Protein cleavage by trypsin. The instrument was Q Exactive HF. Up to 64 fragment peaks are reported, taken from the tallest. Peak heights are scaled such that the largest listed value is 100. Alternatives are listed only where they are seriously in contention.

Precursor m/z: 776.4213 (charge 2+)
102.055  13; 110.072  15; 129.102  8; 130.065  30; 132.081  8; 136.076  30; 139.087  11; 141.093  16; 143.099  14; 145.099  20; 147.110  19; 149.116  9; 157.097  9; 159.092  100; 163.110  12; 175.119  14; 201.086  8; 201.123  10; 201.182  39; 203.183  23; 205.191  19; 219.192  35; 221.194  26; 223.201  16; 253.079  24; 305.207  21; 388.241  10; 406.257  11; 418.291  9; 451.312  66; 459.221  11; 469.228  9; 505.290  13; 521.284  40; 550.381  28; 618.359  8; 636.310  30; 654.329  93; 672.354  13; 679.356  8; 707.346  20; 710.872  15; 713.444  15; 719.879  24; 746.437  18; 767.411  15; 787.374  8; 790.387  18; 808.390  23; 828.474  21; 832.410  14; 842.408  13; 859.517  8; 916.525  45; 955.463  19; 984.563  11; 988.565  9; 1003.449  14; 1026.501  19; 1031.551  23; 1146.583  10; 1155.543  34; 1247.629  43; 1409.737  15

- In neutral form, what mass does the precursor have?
  First m/z − 1.00728, then × 2: 1550.828 Da.

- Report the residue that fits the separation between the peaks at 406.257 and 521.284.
  Peak-to-peak difference 115.027; matches aspartate (D), residue mass 115.027.

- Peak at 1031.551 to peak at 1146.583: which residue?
  Gap 115.032: aspartate (D), residue mass 115.027.

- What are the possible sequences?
  [+304.2054]-TDDGRPFVDLI
Est. probability: 99%

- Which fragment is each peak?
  {"859.52": "y7", "916.53": "y8", "1031.55": "y9", "1146.58": "y10", "406.26": "b1", "521.28": "b2", "636.31": "b3", "654.33": "b9²⁺", "710.87": "b10²⁺", "832.41": "b5-NH3", "767.41": "precursor-H2O²⁺", "459.22": "int. PFVD"}

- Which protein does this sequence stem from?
  Fructose-bisphosphate aldolase (C7M84_007122, A0A3R7MEN4), residues 119 to 129.

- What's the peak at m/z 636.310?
  The peak at m/z 636.310 is the ion b3, which here means the first 3 residues (TDD), charge 1+.